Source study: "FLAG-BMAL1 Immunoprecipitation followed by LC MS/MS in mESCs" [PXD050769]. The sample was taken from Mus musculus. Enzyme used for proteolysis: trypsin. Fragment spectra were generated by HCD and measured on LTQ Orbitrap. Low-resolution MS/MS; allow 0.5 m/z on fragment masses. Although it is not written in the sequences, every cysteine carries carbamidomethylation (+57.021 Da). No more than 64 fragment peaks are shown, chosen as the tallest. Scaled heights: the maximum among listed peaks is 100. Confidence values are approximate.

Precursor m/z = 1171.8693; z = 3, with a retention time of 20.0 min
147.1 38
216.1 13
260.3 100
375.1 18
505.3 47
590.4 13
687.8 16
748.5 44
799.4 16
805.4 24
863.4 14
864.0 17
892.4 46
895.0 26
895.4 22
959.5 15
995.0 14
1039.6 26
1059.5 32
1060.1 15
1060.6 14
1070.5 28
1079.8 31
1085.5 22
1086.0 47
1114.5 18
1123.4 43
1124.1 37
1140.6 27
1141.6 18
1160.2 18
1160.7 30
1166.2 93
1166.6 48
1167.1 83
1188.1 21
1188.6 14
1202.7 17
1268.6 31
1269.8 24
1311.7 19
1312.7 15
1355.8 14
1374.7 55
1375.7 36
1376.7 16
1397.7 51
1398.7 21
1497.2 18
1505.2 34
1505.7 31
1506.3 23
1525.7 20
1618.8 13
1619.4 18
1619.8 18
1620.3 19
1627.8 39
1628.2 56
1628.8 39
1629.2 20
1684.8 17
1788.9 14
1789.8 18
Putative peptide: SSSKDSRPSQAAGDNQGDEAKEQTFSGGTSQDIK, high, 99%
Mods: none; Elemental formula: C140H225N45O61; Calculated mass: 3512.5888 Da; Explained intensity: 59%; Bond coverage: 16 of 33; Source protein: Thyroid hormone receptor-associated protein 3 (Thrap3, Q569Z6); Measured neutral mass: 3512.586 Da
Labelled peaks: {"147.1": "y1", "260.3": "y2", "505.3": "b5", "590.4": "y5", "687.8": "b14++", "748.5": "y7", "805.4": "y8", "863.4": "y16++", "892.4": "y9", "895.0": "b18++", "959.5": "b19++", "995.0": "b20++", "1039.6": "y10", "1070.5": "y20++", "1086.0": "b32+++", "1114.5": "b11-NH3 or b22-H2O++", "1123.4": "b22++ or b33+++", "1140.6": "y11", "1141.6": "y11 iso1", "1166.2": "precursor-H2O+++", "1202.7": "b12", "1268.6": "y12", "1269.8": "y12 iso1", "1311.7": "b25++", "1374.7": "b14", "1375.7": "b14 iso1", "1397.7": "y13", "1398.7": "y13 iso1", "1497.2": "b30-H2O++", "1505.2": "y29++", "1525.7": "y14", "1627.8": "b32++", "1788.9": "b18", "1789.8": "b18 iso1"}